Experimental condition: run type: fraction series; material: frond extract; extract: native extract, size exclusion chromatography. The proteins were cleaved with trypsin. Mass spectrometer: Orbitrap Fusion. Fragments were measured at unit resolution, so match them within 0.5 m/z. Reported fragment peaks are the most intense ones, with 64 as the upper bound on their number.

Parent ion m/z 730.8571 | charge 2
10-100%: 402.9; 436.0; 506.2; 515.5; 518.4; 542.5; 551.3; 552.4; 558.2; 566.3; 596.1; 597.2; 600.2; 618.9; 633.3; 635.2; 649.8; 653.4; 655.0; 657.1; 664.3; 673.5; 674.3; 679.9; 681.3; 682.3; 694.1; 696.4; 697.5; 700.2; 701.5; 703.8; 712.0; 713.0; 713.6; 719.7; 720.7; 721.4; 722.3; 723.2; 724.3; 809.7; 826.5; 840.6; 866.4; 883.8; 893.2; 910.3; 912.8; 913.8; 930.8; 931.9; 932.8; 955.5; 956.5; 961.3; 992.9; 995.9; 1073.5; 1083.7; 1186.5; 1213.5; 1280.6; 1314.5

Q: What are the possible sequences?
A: DFDKEFQYLQK, probability 0.99

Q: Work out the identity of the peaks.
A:
506.2: b4
542.5: y8^2+
551.3: y4
600.2: y9^2+
635.2: b5
673.5: y10^2+
721.4: p-H2O^2+
826.5: y6
955.5: y7
1073.5: b8
1083.7: y8
1186.5: b9
1314.5: b10

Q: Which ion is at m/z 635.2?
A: m/z 635.2 corresponds to b5, i.e. the first 5 residues (DFDKE), charge 1+.